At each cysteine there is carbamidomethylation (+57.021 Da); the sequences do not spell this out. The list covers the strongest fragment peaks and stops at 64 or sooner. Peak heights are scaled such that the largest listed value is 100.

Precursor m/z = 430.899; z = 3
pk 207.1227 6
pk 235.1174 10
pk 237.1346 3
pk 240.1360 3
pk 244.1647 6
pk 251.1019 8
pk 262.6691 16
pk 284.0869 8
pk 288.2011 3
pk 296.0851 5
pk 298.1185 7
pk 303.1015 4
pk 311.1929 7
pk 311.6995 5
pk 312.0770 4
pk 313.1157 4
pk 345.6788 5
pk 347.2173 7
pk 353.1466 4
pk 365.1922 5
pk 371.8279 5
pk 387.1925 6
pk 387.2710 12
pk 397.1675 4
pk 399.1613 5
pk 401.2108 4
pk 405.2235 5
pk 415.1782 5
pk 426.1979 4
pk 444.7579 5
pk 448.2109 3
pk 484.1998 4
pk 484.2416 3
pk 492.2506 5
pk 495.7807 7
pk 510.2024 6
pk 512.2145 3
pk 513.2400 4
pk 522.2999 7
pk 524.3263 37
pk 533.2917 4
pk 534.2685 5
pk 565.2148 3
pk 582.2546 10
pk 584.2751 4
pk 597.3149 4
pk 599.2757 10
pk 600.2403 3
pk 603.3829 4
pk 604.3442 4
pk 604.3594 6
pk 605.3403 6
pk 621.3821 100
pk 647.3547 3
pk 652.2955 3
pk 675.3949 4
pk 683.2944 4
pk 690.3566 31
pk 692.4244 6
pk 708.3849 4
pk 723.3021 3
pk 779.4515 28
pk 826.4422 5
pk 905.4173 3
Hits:
1. PEGDLSAPHVIR [secure, 99%]
Modified residues: none
Monoisotopic mass: 1289.6728 Da
Matched intensity: 52%
Bond coverage: 7 of 11
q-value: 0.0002
Observed mass: 1289.675 Da
Peak labels: 288.2011: y2, 387.2710: y3, 524.3263: y4, 262.6691: y4²⁺, 621.3821: y5, 311.1929: y5²⁺, 692.4244: y6, 779.4515: y7, 597.3149: y11²⁺, 599.2757: b6, 604.3594: y5-NH3, 675.3949: y6-NH3, 495.7807: y9-NH3²⁺, 652.2955: b7-H2O, 207.1227: int(PH-CO), 235.1174: int(PH), 237.1346: int(HV), 405.2235: int(APHV)

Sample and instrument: Species sampled: Caulobacter vibrioides NA1000. Recorded for this sample: strain: NA1000; medium: PYE. Proteolysis was carried out with trypsin. Run on timsTOF Pro.